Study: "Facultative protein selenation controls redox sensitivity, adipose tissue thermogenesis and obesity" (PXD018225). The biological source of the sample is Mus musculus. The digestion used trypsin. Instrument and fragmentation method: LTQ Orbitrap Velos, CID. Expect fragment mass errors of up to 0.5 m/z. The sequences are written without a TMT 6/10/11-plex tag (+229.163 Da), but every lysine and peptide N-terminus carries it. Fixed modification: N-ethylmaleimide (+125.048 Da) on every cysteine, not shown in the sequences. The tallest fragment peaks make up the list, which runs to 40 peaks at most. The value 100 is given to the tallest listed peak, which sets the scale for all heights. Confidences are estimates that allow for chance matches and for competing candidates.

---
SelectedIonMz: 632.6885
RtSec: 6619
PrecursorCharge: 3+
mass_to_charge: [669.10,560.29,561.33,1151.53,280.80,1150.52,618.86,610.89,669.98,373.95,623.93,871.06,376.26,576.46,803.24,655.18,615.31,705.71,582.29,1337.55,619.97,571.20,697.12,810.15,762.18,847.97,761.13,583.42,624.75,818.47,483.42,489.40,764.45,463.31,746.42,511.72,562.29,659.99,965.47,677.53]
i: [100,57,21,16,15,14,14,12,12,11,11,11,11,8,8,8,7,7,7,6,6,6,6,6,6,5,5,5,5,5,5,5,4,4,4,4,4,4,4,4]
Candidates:
1. INVFDFGQWPSK (confident, 99%)
Molecular formula: C85[13C]8H136N18[15N]2O22; Calculated monoisotopic mass: 1895.0347 Da; Precursor error: +4.7 ppm; Explained intensity: 58%; Bond coverage: 7 of 11; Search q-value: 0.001; Protein match: NFX1-type zinc finger-containing protein 1 (Znfx1, Q8R151); Measured neutral mass: 1895.044 Da; Order not fixed by the main ion series: I1-D5
Peak labels:
m/z 280.80: y3++
m/z 373.95: y4++
m/z 376.26: y1
m/z 463.31: y2
m/z 483.42: b6++
m/z 511.72: b7++
m/z 560.29: y3
m/z 561.33: y3 isotope
m/z 659.99: b9-H2O++
m/z 669.10: b9++
m/z 746.42: y4
m/z 761.13: b11++
m/z 818.47: b5
m/z 965.47: b6
m/z 1150.52: b8